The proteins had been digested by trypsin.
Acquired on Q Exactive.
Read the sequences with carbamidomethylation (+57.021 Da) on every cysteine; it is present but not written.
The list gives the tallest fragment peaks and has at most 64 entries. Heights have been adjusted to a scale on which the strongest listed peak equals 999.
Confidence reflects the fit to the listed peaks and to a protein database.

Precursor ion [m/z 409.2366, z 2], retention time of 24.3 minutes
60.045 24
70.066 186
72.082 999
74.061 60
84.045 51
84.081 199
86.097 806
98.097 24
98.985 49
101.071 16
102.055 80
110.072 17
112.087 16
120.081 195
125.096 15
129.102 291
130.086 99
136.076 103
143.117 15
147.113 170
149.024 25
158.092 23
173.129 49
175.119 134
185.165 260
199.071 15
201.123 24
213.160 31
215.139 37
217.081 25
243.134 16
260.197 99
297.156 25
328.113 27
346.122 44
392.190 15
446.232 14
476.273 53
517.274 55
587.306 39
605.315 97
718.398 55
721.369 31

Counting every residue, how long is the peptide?
7 residues long.

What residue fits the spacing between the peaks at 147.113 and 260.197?
The interval measures 113.084 and matches leucine or isoleucine (L/I), residue mass 113.084.

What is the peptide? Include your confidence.
- VLESELK [99%]

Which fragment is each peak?
60.045 imm(S) | 72.082 imm(V) | 84.045 imm(E-18) | 84.081 imm(K-17) | 86.097 imm(L/I) | 102.055 imm(E) | 129.102 y_1-18 | 130.086 y_1-17 | 147.113 y_1 | 185.165 a_2 | 199.071 internal-ES-18 | 213.160 b_2 | 215.139 internal-LE-28 | 217.081 internal-ES | 243.134 internal-LE | 260.197 y_2 | 328.113 internal-ESE-18 | 346.122 internal-ESE | 476.273 y_4 | 587.306 y_5-18 | 605.315 y_5 | 718.398 y_6

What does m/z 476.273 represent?
What appears at m/z 476.273 is y_4, namely the last 4 residues (SELK), charge 1+.

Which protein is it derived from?
Uncharacterized protein (LMXM_34_1590, E9B637), residues 53 to 59.

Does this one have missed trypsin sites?
Missed sites: 0.